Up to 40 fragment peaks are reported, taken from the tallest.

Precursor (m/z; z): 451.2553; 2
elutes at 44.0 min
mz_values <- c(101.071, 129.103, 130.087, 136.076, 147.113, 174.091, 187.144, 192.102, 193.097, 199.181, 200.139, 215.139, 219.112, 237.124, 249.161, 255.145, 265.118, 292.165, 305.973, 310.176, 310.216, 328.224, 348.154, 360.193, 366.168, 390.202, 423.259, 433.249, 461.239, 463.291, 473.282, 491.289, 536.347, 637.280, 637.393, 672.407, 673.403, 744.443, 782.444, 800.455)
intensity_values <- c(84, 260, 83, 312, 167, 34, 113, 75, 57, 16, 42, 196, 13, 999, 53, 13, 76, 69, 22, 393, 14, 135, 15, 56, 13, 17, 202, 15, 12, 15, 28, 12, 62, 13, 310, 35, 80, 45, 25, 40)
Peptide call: TYTIIYK
Posterior probability: 99%
Modified residues: none
Elemental formula: C44H68N8O12
Theoretical neutral mass: 900.4957 Da
Explained intensity: 83%
Bond coverage: 6 of 6
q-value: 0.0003
Precursor neutral mass: 900.496 Da
Fragment assignments:
y1	147.113
y2	310.176
y3	423.259
y4	536.347
y5	637.393
y6	800.455
b2	265.118
b3	366.168
y1-H2O	129.103
y1-NH3	130.087
y2-H2O	292.165
y6-H2O	782.444
b3-H2O	348.154
b4-H2O	461.239
a2	237.124
TI-CO internal	187.144
TI internal	215.139
TII internal	328.224
YTII internal	491.289
immonium Y	136.076

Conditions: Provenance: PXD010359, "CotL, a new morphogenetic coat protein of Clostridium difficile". The sample comes from Clostridioides difficile 630. Recorded for this sample: strain: 630; material: spores; extract: total spore proteins, urea 8 M. The proteins underwent trypsin digestion. Which instrument and fragmentation? Q Exactive HF and HCD.